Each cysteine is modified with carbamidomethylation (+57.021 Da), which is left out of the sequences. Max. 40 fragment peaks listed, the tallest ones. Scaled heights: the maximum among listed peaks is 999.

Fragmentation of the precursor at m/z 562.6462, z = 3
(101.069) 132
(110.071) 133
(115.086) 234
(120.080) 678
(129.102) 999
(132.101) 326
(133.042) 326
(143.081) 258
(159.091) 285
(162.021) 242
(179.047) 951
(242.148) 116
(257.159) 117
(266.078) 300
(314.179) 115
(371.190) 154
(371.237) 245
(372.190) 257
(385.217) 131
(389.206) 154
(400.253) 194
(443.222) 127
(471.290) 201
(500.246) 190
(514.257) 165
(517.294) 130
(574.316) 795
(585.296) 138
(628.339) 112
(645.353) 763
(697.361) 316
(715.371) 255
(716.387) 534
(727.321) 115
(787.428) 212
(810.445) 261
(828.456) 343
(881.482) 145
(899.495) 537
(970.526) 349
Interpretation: [-17.0265]-QFLQKSLAAAAGKQEL - very high
Theoretical neutral mass: 1684.9148 Da
Error: +1.2 ppm
Intensity explained: 65%
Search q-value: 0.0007
Protein: Somatostatin (SST, P61278)
Organism: Homo sapiens
Observed mass: 1684.917 Da
Residues whose order the peaks leave open: Q1-L3, Q14-E15
Marked peaks:
(101.069) 132 <n/a>
(110.071) 133 <n/a>
(115.086) 234 <internal AA-CO>
(120.080) 678 <imm. F>
(129.102) 999 <n/a>
(132.101) 326 <y1+>
(133.042) 326 <n/a>
(143.081) 258 <internal AA>
(159.091) 285 <n/a>
(162.021) 242 <n/a>
(179.047) 951 <n/a>
(242.148) 116 <internal LQ>
(257.159) 117 <internal QK>
(266.078) 300 <n/a>
(314.179) 115 <y6-H2O++>
(371.190) 154 <y3-H2O+>
(371.237) 245 <n/a>
(372.190) 257 <b3+>
(385.217) 131 <y8-H2O++>
(389.206) 154 <y3+>
(400.253) 194 <internal KSLA>
(443.222) 127 <internal GKQE>
(471.290) 201 <n/a>
(500.246) 190 <b4+>
(514.257) 165 <n/a>
(517.294) 130 <y4+>
(574.316) 795 <y5+>
(585.296) 138 <n/a>
(628.339) 112 <b5+>
(645.353) 763 <y6+>
(697.361) 316 <b6-H2O+>
(715.371) 255 <b6+>
(716.387) 534 <y7+>
(727.321) 115 <n/a>
(787.428) 212 <y8+>
(810.445) 261 <b7-H2O+>
(828.456) 343 <b7+>
(881.482) 145 <b8-H2O+>
(899.495) 537 <b8+>
(970.526) 349 <b9+>

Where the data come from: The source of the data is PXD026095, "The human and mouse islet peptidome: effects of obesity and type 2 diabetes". Species listed for the study: Homo sapiens and Mus musculus. Protease treatment was omitted before the peptides were measured. The data come from Q Exactive.